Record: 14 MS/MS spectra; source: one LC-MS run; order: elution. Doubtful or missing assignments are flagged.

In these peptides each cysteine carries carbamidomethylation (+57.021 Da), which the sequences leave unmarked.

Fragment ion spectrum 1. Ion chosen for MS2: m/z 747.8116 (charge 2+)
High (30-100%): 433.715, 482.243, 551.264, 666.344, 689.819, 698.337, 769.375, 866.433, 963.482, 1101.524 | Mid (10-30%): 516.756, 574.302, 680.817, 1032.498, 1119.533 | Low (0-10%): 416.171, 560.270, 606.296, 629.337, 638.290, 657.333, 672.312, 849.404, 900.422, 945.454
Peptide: NYSS(ph)PPPCHLSR, 99%
Modified residues: phosphorylation on S4; Elemental formula: C60H92N19O22PS; Cleavages seen: 4 of 11; Protein's organism: Homo sapiens; Observed mass: 1493.609 Da
Peaks accounted for: {"y5": 672.312, "y6": 769.375, "y7": 866.433, "y7(2+)": 433.715, "y8": 963.482, "y8(2+)": 482.243, "y7-NH3": 849.404, "y8-H2O": 945.454, "y9-H3PO4": 1032.498, "y9-H3PO4(2+)": 516.756, "y10-H3PO4": 1119.533, "y10-H3PO4(2+)": 560.270}

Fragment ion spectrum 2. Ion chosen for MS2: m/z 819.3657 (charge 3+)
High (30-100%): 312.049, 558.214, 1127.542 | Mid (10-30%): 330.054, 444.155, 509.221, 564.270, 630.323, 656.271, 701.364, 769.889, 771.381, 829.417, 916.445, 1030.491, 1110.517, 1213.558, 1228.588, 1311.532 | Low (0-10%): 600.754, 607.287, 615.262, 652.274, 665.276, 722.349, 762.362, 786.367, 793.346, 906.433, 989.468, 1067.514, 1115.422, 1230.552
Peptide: SHTS(ph)EGAHLDITPNSGAAGNSAGPK, 45%; or SHT(ph)SEGAHLDITPNSGAAGNSAGPK, 25%; or S(ph)HTSEGAHLDITPNSGAAGNSAGPK, 20%
The peaks do not settle the modification site.
Protein's organism: Homo sapiens; Observed mass: 2455.075 Da
Peaks accounted for under the best match: {"y7": 630.323, "y8": 701.364, "y10": 829.417, "y11": 916.445, "y12": 1030.491, "y13": 1127.542, "y13(2+)": 564.270, "y14": 1228.588, "b8(2+)": 444.155, "b10": 1115.422, "b10(2+)": 558.214, "b12(2+)": 665.276, "y13-NH3": 1110.517, "y23-H3PO4(2+)": 1067.514, "b7-H3PO4": 652.274, "b10-H3PO4(2+)": 509.221, "b12-H2O": 1311.532, "b12-H2O(2+)": 656.271}

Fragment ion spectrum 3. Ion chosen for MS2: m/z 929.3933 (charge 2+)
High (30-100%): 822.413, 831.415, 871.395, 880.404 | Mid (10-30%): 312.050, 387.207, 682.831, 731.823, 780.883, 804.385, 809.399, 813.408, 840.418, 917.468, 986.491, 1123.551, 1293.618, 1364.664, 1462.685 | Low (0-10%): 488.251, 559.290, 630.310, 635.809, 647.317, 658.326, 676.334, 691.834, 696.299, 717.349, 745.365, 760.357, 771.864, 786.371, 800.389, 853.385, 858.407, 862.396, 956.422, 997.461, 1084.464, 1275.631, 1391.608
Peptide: TPVAS(ph)THS(ph)ISSAATPDR, 70%; or TPVAST(ph)HS(ph)ISSAATPDR, 20%; or T(ph)PVASTHS(ph)ISSAATPDR, 10%
The peaks do not settle the modification site.
Protein's organism: Homo sapiens; Observed mass: 1856.772 Da
Peaks accounted for under the best match: {"y4": 488.251, "y5": 559.290, "y6": 630.310, "y7": 717.349, "y8": 804.385, "y9": 917.468, "y10": 1084.464, "y8-H2O": 786.371, "y10-H3PO4": 986.491, "y11-H3PO4": 1123.551, "y13-H3PO4": 1391.608, "y13-H3PO4(2+)": 696.299, "y14-H3PO4(2+)": 731.823, "b7-H3PO4": 676.334, "b9-H3PO4": 956.422, "p-H3PO4(2+)": 880.404}

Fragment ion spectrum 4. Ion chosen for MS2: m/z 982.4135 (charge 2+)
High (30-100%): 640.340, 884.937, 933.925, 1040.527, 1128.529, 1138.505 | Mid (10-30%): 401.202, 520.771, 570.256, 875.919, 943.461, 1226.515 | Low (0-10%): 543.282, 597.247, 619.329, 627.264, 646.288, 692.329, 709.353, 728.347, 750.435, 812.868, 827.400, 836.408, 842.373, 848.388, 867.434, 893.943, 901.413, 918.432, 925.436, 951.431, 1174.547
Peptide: LESS(ph)DLTPPHS(ph)PPPSSR, 40%; or LESSDLT(ph)PPHS(ph)PPPSSR, 35%; or LES(ph)SDLTPPHS(ph)PPPSSR, 15%
The peaks do not settle the modification site.
Protein's organism: Homo sapiens; Observed mass: 1962.812 Da
Peaks accounted for under the best match: {"y5": 543.282, "y6": 640.340, "y10": 1138.505, "y7-H3PO4": 709.353, "y9-H3PO4": 943.461, "y10-H3PO4": 1040.527, "y10-H3PO4(2+)": 520.771, "b7-H3PO4": 728.347, "b11-H3PO4": 1226.515}

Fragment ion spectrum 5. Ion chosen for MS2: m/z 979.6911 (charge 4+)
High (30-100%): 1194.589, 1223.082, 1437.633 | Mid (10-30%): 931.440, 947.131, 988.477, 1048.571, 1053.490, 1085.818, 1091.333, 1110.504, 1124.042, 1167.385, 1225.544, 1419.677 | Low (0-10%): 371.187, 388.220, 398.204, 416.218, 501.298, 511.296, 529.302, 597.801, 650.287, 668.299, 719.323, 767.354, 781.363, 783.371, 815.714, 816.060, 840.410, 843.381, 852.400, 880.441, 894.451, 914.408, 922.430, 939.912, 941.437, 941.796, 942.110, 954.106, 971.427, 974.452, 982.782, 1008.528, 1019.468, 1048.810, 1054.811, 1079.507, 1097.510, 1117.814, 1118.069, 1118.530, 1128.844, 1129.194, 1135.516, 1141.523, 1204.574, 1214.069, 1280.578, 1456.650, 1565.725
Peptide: SGSALLQS(ph)QSSTEDPKDEPAELKPDSEDLSSQSSASK, 25%; or SGSALLQSQS(ph)STEDPKDEPAELKPDSEDLSSQSSASK, 25%; or SGSALLQSQSS(ph)TEDPKDEPAELKPDSEDLSSQSSASK, 25%; or SGSALLQSQSST(ph)EDPKDEPAELKPDSEDLSSQSSASK, 10%
The peaks do not settle the modification site.
Protein's organism: Homo sapiens; Observed mass: 3914.735 Da
Peaks accounted for under the best match: {"y8": 781.363, "y9": 894.451, "y12": 1225.544, "y14": 1437.633, "y14(2+)": 719.323, "y15": 1565.725, "y15(2+)": 783.371, "y19(2+)": 988.477, "y21(2+)": 1110.504, "y23(2+)": 1223.082, "y23(3+)": 815.714, "y24(2+)": 1280.578, "b5": 416.218, "b6": 529.302, "y18-NH3(2+)": 931.440, "y23-H2O(2+)": 1214.069, "b5-H2O": 398.204, "b6-H2O": 511.296, "a5": 388.220, "a6": 501.298}

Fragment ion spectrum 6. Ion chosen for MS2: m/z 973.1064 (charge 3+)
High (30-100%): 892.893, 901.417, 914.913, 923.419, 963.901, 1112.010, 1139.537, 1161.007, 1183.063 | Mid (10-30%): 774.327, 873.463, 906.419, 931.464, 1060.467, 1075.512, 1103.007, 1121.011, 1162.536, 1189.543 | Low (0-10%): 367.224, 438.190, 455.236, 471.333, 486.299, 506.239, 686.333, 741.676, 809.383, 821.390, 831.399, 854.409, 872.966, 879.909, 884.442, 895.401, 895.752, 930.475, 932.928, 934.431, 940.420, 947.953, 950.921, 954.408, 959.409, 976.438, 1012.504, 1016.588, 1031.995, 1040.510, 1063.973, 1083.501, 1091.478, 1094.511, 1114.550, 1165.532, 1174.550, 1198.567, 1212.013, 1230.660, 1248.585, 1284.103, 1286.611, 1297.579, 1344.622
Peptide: T(ph)GSNISGASSDISLDEQYKHQLEETK, 50%; or TGS(ph)NISGASSDISLDEQYKHQLEETK, 40%
The peaks do not settle the modification site.
Protein's organism: Homo sapiens; Observed mass: 2916.297 Da
Peaks accounted for under the best match: {"y4": 506.239, "y7": 884.442, "y17(2+)": 1031.995, "y18(2+)": 1075.512, "y20(2+)": 1139.537, "y21(2+)": 1183.063, "y21-NH3(2+)": 1174.550, "b11-H3PO4": 959.409}

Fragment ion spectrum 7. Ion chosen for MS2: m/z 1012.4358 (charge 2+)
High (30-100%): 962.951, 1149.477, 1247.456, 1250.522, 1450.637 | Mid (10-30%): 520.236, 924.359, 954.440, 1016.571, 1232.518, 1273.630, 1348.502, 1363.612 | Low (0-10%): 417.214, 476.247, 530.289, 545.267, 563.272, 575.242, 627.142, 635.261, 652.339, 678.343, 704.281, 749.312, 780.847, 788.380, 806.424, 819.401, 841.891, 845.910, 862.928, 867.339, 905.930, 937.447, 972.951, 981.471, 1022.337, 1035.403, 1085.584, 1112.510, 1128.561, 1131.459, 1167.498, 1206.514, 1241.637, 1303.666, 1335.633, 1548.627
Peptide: AYLQSITPQGYS(ph)DSEER, 99%
Modified residues: phosphorylation on S12; Elemental formula: C83H127N22O35P; Cleavages seen: 7 of 16; Protein's organism: Homo sapiens; Observed mass: 2022.857 Da
Peaks accounted for: {"y4": 520.236, "y5": 635.261, "y8": 1022.337, "y10": 1247.456, "y11": 1348.502, "y13": 1548.627, "b4": 476.247, "b5": 563.272, "y6-H3PO4": 704.281, "y7-H3PO4": 867.339, "y8-H3PO4": 924.359, "y10-H3PO4": 1149.477, "y10-H3PO4(2+)": 575.242, "y11-H3PO4": 1250.522, "y12-H3PO4": 1363.612, "y13-H3PO4": 1450.637, "b5-H2O": 545.267}

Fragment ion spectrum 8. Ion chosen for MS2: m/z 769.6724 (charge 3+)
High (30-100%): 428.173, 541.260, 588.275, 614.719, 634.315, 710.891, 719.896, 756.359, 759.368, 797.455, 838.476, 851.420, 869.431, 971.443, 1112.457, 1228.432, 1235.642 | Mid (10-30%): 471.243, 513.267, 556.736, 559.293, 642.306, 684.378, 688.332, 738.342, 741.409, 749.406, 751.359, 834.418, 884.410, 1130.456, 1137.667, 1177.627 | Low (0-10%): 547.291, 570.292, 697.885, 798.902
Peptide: QTVPSENIPLPECSS(ph)PPSCK, 75%; or QTVPSENIPLPECS(ph)SPPSCK, 15%
The peaks do not settle the modification site.
Protein's organism: Homo sapiens; Observed mass: 2305.995 Da
Peaks accounted for under the best match: {"y5": 588.275, "y10": 1228.432, "y10(2+)": 614.719, "b5": 513.267, "b6": 642.306, "b8": 869.431, "y10-H3PO4": 1130.456, "b7-H2O": 738.342, "b8-H2O": 851.420, "int. PSEN": 428.173, "int. PSENI": 541.260}

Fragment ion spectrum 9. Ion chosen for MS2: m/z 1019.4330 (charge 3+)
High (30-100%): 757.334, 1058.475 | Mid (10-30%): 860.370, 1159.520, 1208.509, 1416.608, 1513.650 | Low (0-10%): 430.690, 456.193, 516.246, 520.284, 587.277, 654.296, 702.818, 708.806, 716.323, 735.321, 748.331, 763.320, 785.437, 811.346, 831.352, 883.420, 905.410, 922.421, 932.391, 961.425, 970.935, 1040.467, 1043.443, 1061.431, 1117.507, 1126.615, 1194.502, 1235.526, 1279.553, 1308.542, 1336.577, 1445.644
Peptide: YSLADQTSGDQS(ph)PLPPCTPTPPCAEMR, 50%; or YS(ph)LADQTSGDQSPLPPCTPTPPCAEMR, 15%; or YSLADQTS(ph)GDQSPLPPCTPTPPCAEMR, 15%; or YSLADQT(ph)SGDQSPLPPCTPTPPCAEMR, 10%
The peaks do not settle the modification site.
Protein's organism: Homo sapiens; Observed mass: 3055.277 Da
Peaks accounted for under the best match: {"y6": 763.320, "y7": 860.370, "y7(2+)": 430.690, "y8": 961.425, "y9": 1058.475, "y10": 1159.520, "y12": 1416.608, "y12(2+)": 708.806, "y13": 1513.650, "y13(2+)": 757.334, "y9-H2O": 1040.467, "y13-H2O(2+)": 748.331, "b9-H2O": 905.410, "b12-H3PO4": 1235.526, "b14-H3PO4": 1445.644, "int. PPCT": 456.193}

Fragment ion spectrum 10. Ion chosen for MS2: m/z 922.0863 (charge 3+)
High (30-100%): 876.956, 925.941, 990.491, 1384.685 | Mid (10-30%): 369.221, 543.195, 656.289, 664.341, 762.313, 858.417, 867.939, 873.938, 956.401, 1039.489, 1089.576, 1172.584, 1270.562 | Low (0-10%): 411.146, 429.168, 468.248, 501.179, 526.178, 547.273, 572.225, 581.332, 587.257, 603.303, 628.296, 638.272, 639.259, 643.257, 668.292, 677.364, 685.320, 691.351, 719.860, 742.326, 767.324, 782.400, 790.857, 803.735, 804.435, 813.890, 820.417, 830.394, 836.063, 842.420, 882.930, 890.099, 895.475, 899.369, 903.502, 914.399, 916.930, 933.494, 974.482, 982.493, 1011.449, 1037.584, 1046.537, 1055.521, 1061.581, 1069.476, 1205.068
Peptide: EEPDSENIPQELLSNLGHPES(ph)PPR, 90%
Modified residues: phosphorylation on S21; Elemental formula: C114H179N32O46P; Cleavages seen: 10 of 23; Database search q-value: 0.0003; Protein's organism: Homo sapiens; Observed mass: 2763.237 Da
Peaks accounted for: {"y3": 369.221, "y6": 762.313, "y7": 899.369, "y8": 956.401, "y9": 1069.476, "y11": 1270.562, "y16(2+)": 925.941, "y17(2+)": 982.493, "y18(2+)": 1039.489, "y21(2+)": 1205.068, "y6-H3PO4": 664.341, "y8-H3PO4": 858.417, "y11-H3PO4": 1172.584, "y16-H3PO4(2+)": 876.956, "y16-H2O(2+)": 916.930, "y17-H3PO4(2+)": 933.494, "int. PDSENI": 656.289}

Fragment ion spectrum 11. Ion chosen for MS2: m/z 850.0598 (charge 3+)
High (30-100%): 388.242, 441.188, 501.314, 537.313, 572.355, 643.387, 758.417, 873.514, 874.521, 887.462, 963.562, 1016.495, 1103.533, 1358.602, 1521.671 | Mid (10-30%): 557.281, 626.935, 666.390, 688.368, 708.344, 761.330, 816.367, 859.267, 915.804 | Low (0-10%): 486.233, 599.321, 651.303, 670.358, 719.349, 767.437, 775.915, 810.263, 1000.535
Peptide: LSAITMALQYGS(ph)ESEEDAALAAAR, 85%
Modified residues: phosphorylation on S12; Elemental formula: C104H171N28O42PS; Cleavages seen: 8 of 23; Protein's organism: Homo sapiens; Observed mass: 2547.158 Da
Peaks accounted for: {"y5": 501.314, "y6": 572.355, "y7": 643.387, "y8": 758.417, "y9": 887.462, "y10": 1016.495, "y11": 1103.533, "b7": 688.368, "y13-H3PO4(2+)": 651.303, "y14-H3PO4": 1358.602, "y15-H3PO4": 1521.671, "y15-H3PO4(2+)": 761.330, "b6-H2O": 599.321, "b7-H2O": 670.358}

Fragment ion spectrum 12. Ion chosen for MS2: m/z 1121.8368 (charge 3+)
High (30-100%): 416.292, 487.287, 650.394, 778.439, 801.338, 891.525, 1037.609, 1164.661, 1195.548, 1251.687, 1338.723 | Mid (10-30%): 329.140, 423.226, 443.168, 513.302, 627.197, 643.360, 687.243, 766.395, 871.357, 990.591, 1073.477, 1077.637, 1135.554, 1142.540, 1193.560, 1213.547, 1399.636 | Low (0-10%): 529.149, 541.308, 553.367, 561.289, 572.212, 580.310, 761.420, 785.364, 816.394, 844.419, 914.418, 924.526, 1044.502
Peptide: LGATPETDEDLAWDS(ph)DNDSSSSVLQYAGVLK, 85%
Modified residues: phosphorylation on S15; Elemental formula: C140H216N35O59P; Cleavages seen: 14 of 30; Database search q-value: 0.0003; Protein's organism: Homo sapiens; Observed mass: 3362.489 Da
Peaks accounted for: {"y4": 416.292, "y6": 650.394, "y7": 778.439, "y8": 891.525, "y9": 990.591, "y10": 1077.637, "y11": 1164.661, "y12": 1251.687, "y13": 1338.723, "b8": 785.364, "b9": 914.418, "b11": 1142.540, "b12": 1213.547, "b13": 1399.636, "y7-NH3": 761.420, "y9-NH3(2+)": 487.287, "b12-H2O": 1195.548, "int. PETDED": 687.243}

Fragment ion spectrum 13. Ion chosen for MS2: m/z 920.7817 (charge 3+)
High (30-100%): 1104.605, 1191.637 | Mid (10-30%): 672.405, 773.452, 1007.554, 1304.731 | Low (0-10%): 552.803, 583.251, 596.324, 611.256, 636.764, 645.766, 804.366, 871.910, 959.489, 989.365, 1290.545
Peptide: RASSIAASRLEEAM(ox)SELTMPS(ph)SVLK, 15%; or RASSIAASRLEEAM(ox)SELTMPSS(ph)VLK, 10%; or RASSIAASRLEEAM(ox)SELT(ph)MPSSVLK, 5%; or RASSIAASRLEEAM(ox)S(ph)ELTMPSSVLK, 5%
The peaks do not settle the modification site.
Observed mass: 2759.323 Da
Peaks accounted for under the best match: none made

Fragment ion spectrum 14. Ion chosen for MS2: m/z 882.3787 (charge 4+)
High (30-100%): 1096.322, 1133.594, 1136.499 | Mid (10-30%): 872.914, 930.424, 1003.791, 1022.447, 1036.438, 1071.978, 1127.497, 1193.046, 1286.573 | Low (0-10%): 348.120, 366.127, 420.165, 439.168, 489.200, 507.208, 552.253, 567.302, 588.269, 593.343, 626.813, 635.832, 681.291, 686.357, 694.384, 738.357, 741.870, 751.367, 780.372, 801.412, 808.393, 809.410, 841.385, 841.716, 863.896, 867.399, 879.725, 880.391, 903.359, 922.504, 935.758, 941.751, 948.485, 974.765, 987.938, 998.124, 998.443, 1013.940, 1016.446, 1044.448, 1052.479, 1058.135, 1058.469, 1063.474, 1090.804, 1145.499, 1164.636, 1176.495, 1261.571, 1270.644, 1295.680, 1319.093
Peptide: (ac)-VDYSVWDHIEVS(ph)DDEDETHPNIDTASLFR, 99%
Modified residues: acetylation on the N-terminus and phosphorylation on S12; Elemental formula: C150H217N38O59P; Cleavages seen: 16 of 28; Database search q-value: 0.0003; Protein's organism: Homo sapiens; Observed mass: 3525.486 Da
Peaks accounted for: {"y5": 593.343, "y6": 694.384, "y7": 809.410, "y8": 922.504, "y10": 1133.594, "y10(2+)": 567.302, "y11": 1270.644, "y11(2+)": 635.832, "y12(2+)": 686.357, "y14(2+)": 808.393, "y15(2+)": 872.914, "y16(2+)": 930.424, "y17(2+)": 987.938, "y26(3+)": 1036.438, "y27(3+)": 1090.804, "b4": 507.208, "b8": 1044.448, "b10": 1286.573, "y13-H2O(2+)": 741.870, "y15-H2O(2+)": 863.896, "y18-H3PO4(2+)": 1022.447, "y19-H3PO4(2+)": 1071.978, "y20-H3PO4(2+)": 1136.499, "y20-H2O(2+)": 1176.495, "y21-H3PO4(2+)": 1193.046, "y22-H3PO4(2+)": 1261.571, "y23-H3PO4(2+)": 1319.093, "b4-H2O": 489.200, "b5-H2O": 588.269, "a8": 1016.446, "int. DYS-H2O": 348.120, "int. DYS": 366.127}

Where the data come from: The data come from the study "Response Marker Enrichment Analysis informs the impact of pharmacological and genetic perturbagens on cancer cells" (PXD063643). In terms of species, the sample is from Homo sapiens. This study builds and validates an enrichment method, Response Marker Enrichment Analysis, for inferring the effects of drugs on cancer cells from proteomics data. In this phosphoproteomics set, three acute myeloid leukaemia cell lines (P31/FUJ, MV4-11, HL-60) were treated with cytarabine for 2, 6 or 24 hours or left as controls, in triplicate, to build compound activity marker signatures. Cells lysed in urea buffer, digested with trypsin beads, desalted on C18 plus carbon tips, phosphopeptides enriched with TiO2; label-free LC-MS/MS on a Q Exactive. Sample details: strain: P31/FUJ; material: acute myeloid leukaemia cell line cells; health: acute myeloid leukaemia; treatment: cytarabine; dose: 2 µM; time: 24 h; extract: phosphopeptide enrichment (TiO2). Digestion protease: trypsin. Instrument = Q Exactive.